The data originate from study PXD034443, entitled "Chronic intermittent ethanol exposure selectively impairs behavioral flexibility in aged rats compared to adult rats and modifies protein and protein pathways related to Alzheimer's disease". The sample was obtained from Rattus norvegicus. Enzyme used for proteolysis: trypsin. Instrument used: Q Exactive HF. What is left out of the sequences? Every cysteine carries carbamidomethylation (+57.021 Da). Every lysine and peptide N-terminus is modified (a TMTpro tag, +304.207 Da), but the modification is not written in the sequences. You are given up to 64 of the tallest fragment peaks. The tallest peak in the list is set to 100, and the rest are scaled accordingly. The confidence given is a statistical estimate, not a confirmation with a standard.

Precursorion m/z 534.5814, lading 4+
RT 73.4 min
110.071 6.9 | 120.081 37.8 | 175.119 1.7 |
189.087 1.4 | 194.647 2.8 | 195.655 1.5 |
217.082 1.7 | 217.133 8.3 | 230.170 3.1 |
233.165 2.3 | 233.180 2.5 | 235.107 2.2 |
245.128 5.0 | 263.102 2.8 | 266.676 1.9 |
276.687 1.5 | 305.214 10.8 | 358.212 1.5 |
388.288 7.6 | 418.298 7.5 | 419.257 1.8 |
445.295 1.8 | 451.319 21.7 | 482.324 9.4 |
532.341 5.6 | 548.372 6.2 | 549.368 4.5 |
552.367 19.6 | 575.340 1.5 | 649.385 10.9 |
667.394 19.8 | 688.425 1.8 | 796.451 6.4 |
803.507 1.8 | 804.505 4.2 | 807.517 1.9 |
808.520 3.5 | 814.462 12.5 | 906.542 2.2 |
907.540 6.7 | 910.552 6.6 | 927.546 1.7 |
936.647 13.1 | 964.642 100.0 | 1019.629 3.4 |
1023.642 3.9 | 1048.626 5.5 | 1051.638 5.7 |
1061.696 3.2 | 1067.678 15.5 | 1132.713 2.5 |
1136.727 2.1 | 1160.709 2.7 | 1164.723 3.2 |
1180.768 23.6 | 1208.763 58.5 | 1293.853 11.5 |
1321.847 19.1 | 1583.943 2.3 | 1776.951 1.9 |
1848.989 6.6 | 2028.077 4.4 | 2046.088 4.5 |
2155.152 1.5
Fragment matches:
964.642	b3
1208.763	b5
120.081	Imm-F
1180.768	a5
451.319	y1
667.394	y3
552.367	y2
1321.847	b6
936.647	a3
814.462	y4
1293.853	a6
649.385	y3-H2O
305.214	whole tag
217.133	int. PF-CO
418.298	b1
796.451	y4-H2O
532.341	b2
245.128	int. PF
1061.696	b4
263.102	int. FD
1583.943	b8
235.107	int. FD-CO
927.546	y5
217.082	int. DT
358.212	int. PFL
276.687	y2²⁺
189.087	int. DT-CO
Possible identities:
1. LNKPFLFDTK (99%)
Mods: only the fixed ones
Calculated mass: 2134.2972 Da
Error: -0.3 ppm
Matched intensity: 74%
Cleavages seen: 9 of 9
Protein's organism: Rattus norvegicus
Observed mass: 2134.296 Da
Order not fixed by the main ion series: none